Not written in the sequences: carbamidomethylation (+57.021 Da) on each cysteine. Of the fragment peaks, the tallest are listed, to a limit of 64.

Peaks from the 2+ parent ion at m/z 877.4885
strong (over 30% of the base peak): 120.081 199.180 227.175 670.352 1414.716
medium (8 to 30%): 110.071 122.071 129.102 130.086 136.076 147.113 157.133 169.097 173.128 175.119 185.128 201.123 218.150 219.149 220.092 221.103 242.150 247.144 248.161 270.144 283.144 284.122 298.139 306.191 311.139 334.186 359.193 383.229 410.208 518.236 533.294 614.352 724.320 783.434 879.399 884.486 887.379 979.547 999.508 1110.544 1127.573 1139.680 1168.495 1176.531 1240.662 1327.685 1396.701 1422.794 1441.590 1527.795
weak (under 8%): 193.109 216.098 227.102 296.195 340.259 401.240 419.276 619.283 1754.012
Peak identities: H immonium (110.071); y1-H2O (129.102); y1-NH3 (130.086); y1 (147.113); int(IS-CO) (173.128); a2 (199.180); int(IS) (201.123); b2 (227.175); int(LQ) (242.150); y2 (248.161); b3 (340.259); y3-H2O (359.193); int(LISS) (401.240); y5 (533.294); y6 (670.352); y7 (783.434); y8 (884.486); y9 (999.508); y10-NH3 (1110.544); y10 (1127.573); y11 (1240.662); y12 (1327.685); y13-H2O (1396.701); y13 (1414.716); y14 (1527.795)
Possible sequences:
  ILISSLQDTLHGVETK - 99%
Modified residues: none; Molecular formula: C77H132N20O26; Precursor error: +0.2 ppm; Matched intensity: 53%; Bonds covered: 12 of 15; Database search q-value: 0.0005; Residues whose order the peaks leave open: G12-E14

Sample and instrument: The study's record names Spodoptera frugiperda and Trichoplusia ni. The sample: strain: Sf21; material: cells; extract: tryptic peptides, high pH reversed-phase prefractionated; method: MaxQuant Andromeda peak list, HCD FTMS. Protein cleavage by trypsin. These are deconvoluted peaks, so an ion of higher charge, the precursor included, can appear at its 1+ m/z.